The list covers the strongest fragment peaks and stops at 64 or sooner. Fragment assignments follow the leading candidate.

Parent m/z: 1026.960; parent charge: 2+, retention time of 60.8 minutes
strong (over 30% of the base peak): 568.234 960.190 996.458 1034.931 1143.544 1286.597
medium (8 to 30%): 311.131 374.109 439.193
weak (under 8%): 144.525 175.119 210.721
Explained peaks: 175.119 = y1+, 996.458 = y9+, 1143.544 = y10+, 311.131 = b3+, 439.193 = b4+, 568.234 = b5+
Hits: {"[-17.0265]-QAQQEAEAAFGNGAVYMER": "90%"}
Mods: cyclisation to pyroglutamate on the N-terminus | Calculated monoisotopic mass: 2051.9007 Da | Matched intensity: 46% | Bond coverage: 6 of 18 | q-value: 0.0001 | Species: Chlamydomonas reinhardtii | Neutral mass: 2051.905 Da

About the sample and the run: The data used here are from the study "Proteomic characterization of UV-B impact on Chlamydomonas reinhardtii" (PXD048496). The sample is from Chlamydomonas reinhardtii. The sample: material: cells, membrane-enriched pellet; treatment: control (UV-B blocked); time: 16 h; medium: High Salt Medium. Cleavage enzyme: trypsin. The instrument used was Q Exactive HF.